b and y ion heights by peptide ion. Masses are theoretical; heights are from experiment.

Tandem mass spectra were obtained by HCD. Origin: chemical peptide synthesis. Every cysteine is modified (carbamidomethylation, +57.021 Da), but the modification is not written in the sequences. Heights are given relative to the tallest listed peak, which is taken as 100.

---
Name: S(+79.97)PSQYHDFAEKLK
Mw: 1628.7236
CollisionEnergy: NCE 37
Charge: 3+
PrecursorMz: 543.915
data:
  - [147.113, 100, "y1"]
  - [260.197, 72, "y2"]
  - [265.058, 11, "b2"]
  - [368.224, 7, "y6 2+"]
  - [388.292, 46, "y3"]
  - [494.267, 53, "y8 2+"]
  - [517.334, 45, "y4"]
  - [575.798, 28, "y9 2+"]
  - [588.372, 75, "y5"]
  - [639.828, 9, "y10 2+"]
  - [683.344, 30, "y11 2+"]
  - [731.870, 15, "y12 2+"]
  - [735.440, 82, "y6"]
  - [850.467, 79, "y7"]
  - [987.526, 28, "y8"]
  - [1150.589, 14, "y9"]

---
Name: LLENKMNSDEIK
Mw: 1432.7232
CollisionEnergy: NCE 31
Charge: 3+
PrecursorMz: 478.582
data:
  - [147.113, 70, "y1"]
  - [227.175, 71, "b2"]
  - [260.197, 60, "y2"]
  - [296.153, 4, "y5 2+"]
  - [299.682, 4, "b5 2+"]
  - [356.218, 10, "b3"]
  - [389.239, 24, "y3"]
  - [482.742, 8, "y8 2+"]
  - [504.266, 37, "y4"]
  - [539.763, 39, "y9 2+"]
  - [591.298, 96, "y5"]
  - [598.356, 9, "b5"]
  - [604.285, 39, "y10 2+"]
  - [660.827, 42, "y11 2+"]
  - [705.341, 100, "y6"]
  - [729.396, 8, "b6"]
  - [836.382, 98, "y7"]
  - [843.439, 4, "b7"]
  - [1078.520, 10, "y9"]

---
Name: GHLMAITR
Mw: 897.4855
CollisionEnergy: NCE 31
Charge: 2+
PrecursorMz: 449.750
data:
  - [175.119, 12, "y1"]
  - [195.088, 100, "b2"]
  - [276.167, 3, "y2"]
  - [308.172, 27, "b3"]
  - [389.251, 4, "y3"]
  - [421.239, 7, "y7 2+"]
  - [439.212, 1, "b4"]
  - [460.288, 20, "y4"]
  - [510.249, 3, "b5"]
  - [591.328, 70, "y5"]
  - [704.412, 95, "y6"]

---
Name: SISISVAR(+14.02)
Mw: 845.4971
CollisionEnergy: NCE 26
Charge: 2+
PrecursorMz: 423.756
data:
  - [189.135, 3, "y1"]
  - [201.123, 23, "b2"]
  - [260.172, 2, "y2"]
  - [288.155, 6, "b3"]
  - [359.240, 4, "y3"]
  - [446.272, 30, "y4"]
  - [559.356, 11, "y5"]
  - [646.388, 100, "y6"]

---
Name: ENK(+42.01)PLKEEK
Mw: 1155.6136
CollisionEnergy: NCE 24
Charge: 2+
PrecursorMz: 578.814
data:
  - [147.113, 17, "y1"]
  - [244.093, 5, "b2"]
  - [276.155, 45, "y2"]
  - [405.198, 12, "y3"]
  - [414.198, 35, "b3"]
  - [457.271, 21, "y7 2+"]
  - [514.293, 32, "y8 2+"]
  - [533.293, 10, "y4"]
  - [624.335, 1, "b5"]
  - [646.377, 4, "y5"]
  - [743.430, 100, "y6"]
  - [752.430, 1, "b6"]
  - [881.473, 29, "b7"]
  - [913.535, 15, "y7"]
  - [1010.515, 18, "b8"]

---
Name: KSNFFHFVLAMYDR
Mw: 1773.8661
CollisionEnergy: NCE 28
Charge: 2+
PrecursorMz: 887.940
data:
  - [175.119, 52, "y1"]
  - [330.177, 6, "b3"]
  - [453.209, 7, "y3"]
  - [477.246, 22, "b4"]
  - [576.287, 7, "y9 2+"]
  - [584.250, 12, "y4"]
  - [596.319, 20, "b10 2+"]
  - [624.314, 25, "b5"]
  - [649.821, 8, "y10 2+"]
  - [655.287, 27, "y5"]
  - [743.371, 6, "b12 2+"]
  - [761.373, 39, "b6"]
  - [768.371, 35, "y6"]
  - [780.377, 43, "y12 2+"]
  - [823.893, 82, "y13 2+"]
  - [867.439, 49, "y7"]
  - [908.441, 26, "b7"]
  - [1007.510, 17, "b8"]
  - [1014.508, 77, "y8"]
  - [1120.594, 15, "b9"]
  - [1151.567, 100, "y9"]
  - [1191.631, 8, "b10"]
  - [1298.635, 53, "y10"]
  - [1445.703, 14, "y11"]
  - [1600.762, 25, "b13"]

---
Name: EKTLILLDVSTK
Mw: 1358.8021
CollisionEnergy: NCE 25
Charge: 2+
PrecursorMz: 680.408
data:
  - [147.113, 8, "y1"]
  - [248.160, 8, "y2"]
  - [258.145, 30, "b2"]
  - [335.193, 16, "y3"]
  - [359.193, 22, "b3"]
  - [434.261, 24, "y4"]
  - [472.277, 16, "b4"]
  - [549.288, 27, "y5"]
  - [585.361, 19, "b5"]
  - [615.887, 16, "y11 2+"]
  - [662.372, 43, "y6"]
  - [698.445, 11, "b6"]
  - [775.456, 100, "y7"]
  - [811.529, 8, "b7"]
  - [888.540, 54, "y8"]
  - [926.556, 11, "b8"]
  - [1001.624, 35, "y9"]
  - [1025.624, 5, "b9"]
  - [1102.672, 84, "y10"]
  - [1112.656, 3, "b10"]

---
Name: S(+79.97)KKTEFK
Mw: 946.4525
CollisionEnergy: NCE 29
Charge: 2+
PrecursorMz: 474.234
data:
  - [147.113, 41, "y1"]
  - [294.181, 80, "y2"]
  - [326.687, 3, "y5 2+"]
  - [390.734, 12, "y6 2+"]
  - [423.224, 5, "y3"]
  - [524.271, 55, "y4"]
  - [652.366, 100, "y5"]
  - [654.286, 5, "b5"]
  - [801.354, 4, "b6"]

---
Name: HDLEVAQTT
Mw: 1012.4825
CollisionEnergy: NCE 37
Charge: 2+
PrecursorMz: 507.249
data:
  - [120.066, 31, "y1"]
  - [221.113, 27, "y2"]
  - [253.093, 66, "b2"]
  - [297.648, 1, "b5 2+"]
  - [333.166, 3, "b6 2+"]
  - [349.172, 4, "y3"]
  - [366.177, 27, "b3"]
  - [495.220, 100, "b4"]
  - [594.288, 88, "b5"]
  - [648.320, 1, "y6"]
  - [665.325, 50, "b6"]
  - [793.384, 10, "b7"]

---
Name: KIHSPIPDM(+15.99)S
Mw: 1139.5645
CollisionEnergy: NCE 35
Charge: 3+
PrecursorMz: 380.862
data:
  - [106.050, 78, "y1"]
  - [190.126, 11, "b3 2+"]
  - [233.642, 13, "b4 2+"]
  - [242.186, 6, "b2"]
  - [253.085, 12, "y2"]
  - [282.169, 42, "b5 2+"]
  - [338.711, 100, "b6 2+"]
  - [368.112, 3, "y3"]
  - [379.245, 46, "b3"]
  - [387.237, 16, "b7 2+"]
  - [444.751, 37, "b8 2+"]
  - [465.165, 8, "y4"]
  - [466.277, 24, "b4"]
  - [563.330, 7, "b5"]
  - [676.414, 38, "b6"]
  - [888.494, 4, "b8"]

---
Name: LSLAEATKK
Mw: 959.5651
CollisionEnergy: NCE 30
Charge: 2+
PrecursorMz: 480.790
data:
  - [147.113, 10, "y1"]
  - [201.123, 55, "b2"]
  - [275.208, 11, "y2"]
  - [314.207, 5, "b3"]
  - [324.190, 4, "y6 2+"]
  - [376.255, 11, "y3"]
  - [380.732, 38, "y7 2+"]
  - [385.245, 2, "b4"]
  - [424.248, 38, "y8 2+"]
  - [447.293, 19, "y4"]
  - [576.335, 40, "y5"]
  - [647.372, 100, "y6"]
  - [760.456, 89, "y7"]
  - [847.488, 92, "y8"]